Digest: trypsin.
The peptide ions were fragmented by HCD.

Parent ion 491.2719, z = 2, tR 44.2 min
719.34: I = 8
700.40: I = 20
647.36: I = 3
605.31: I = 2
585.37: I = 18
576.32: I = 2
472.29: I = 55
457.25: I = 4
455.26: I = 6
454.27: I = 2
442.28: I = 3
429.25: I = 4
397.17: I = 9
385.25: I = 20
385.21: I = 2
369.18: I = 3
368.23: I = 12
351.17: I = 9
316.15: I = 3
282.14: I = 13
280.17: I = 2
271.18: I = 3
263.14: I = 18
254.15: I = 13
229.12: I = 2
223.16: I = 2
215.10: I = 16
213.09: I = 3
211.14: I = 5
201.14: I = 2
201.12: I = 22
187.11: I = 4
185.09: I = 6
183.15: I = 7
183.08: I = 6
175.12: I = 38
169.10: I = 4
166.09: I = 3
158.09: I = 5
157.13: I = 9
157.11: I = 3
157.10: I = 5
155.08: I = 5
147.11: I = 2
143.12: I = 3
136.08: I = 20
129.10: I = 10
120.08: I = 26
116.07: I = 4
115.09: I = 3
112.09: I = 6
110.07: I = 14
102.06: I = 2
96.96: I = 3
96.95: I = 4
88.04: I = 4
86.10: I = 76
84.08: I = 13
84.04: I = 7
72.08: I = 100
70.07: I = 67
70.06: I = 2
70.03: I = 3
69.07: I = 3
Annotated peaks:
72.08 → immonium V
86.10 → immonium L/I
70.07 → immonium P
472.29 → y4
175.12 → y1
201.12 → IS internal
385.25 → y3
700.40 → y6
585.37 → y5
215.10 → VD internal
282.14 → b3
254.15 → a3
368.23 → y3-NH3
397.17 → b4
183.15 → PL-CO internal
84.04 → a1
183.08 → b2
185.09 → SP internal
112.09 → immonium R-NH3
455.26 → y4-NH3
155.08 → a2
158.09 → y1-NH3
157.10 → SP-CO internal
211.14 → PL internal
187.11 → VD-CO internal
88.04 → immonium D
316.15 → DIS internal
271.18 → y2-NH3
157.11 → y1-H2O
369.18 → a4
229.12 → DI internal
454.27 → y4-H2O
Putative peptide: (-17.03)-QAVDISPLR
Probability correct: 99%
Next best: none
Modified residues: cyclisation to pyroglutamate on the N-terminus
Chemical formula: C43H72N12O14
Precursor mass error: +0.2 ppm
Bond coverage: 6 of 8
Measured neutral mass: 980.529 Da
Residues whose order the peaks leave open: Q1-A2, P7-L8